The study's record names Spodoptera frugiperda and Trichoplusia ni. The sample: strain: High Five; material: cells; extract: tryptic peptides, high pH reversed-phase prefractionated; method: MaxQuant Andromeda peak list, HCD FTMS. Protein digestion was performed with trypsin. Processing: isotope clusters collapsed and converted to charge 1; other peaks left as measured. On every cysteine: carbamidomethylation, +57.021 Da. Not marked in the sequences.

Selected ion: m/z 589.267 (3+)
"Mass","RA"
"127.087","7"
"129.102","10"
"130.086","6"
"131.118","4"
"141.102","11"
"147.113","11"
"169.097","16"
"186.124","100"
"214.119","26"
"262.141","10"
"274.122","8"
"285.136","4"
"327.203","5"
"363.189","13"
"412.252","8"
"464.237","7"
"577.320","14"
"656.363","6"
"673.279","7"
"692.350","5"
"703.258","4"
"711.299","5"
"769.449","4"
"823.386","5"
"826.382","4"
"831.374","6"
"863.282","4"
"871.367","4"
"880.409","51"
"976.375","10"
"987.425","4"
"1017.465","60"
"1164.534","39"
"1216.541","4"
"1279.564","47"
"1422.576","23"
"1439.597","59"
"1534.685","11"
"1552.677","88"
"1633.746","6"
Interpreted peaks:
m/z 147.113: y1+ +K
m/z 262.141: y2+ +D
m/z 363.189: y3+ +T
m/z 464.237: y4+ +T
m/z 577.320: y5+ +L
m/z 692.350: y6+ +D
m/z 823.386: y7+ +M
m/z 880.409: y8+ +G
m/z 1017.465: y9+ +H
m/z 1164.534: y10+ +F
m/z 1279.564: y11+ +N[Deamidated]
m/z 1439.597: y12+ +C
m/z 1552.677: y13+ +L
m/z 826.382: y14++ +V
m/z 214.119: b2+ +NV
m/z 327.203: b3+ +L
m/z 129.102: y1-H2O+
m/z 130.086: y1-NH3+
m/z 1422.576: y12-NH3+
m/z 711.299: y12-H2O++
m/z 1534.685: y13-H2O+
m/z 1633.746: y14-H2O+
m/z 186.124: a2+
m/z 274.122: int(LC)
m/z 285.136: int(FH)
Best match: NVLCN[Deamidated]FHGMDLTTDK (95%)
Modifications: deamidation on N5
Calculated mass: 1764.7811 Da
Bond coverage: 14 of 14
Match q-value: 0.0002
From protein: Small ribosomal subunit protein eS1 (Q95V35)
Observed mass: 1764.779 Da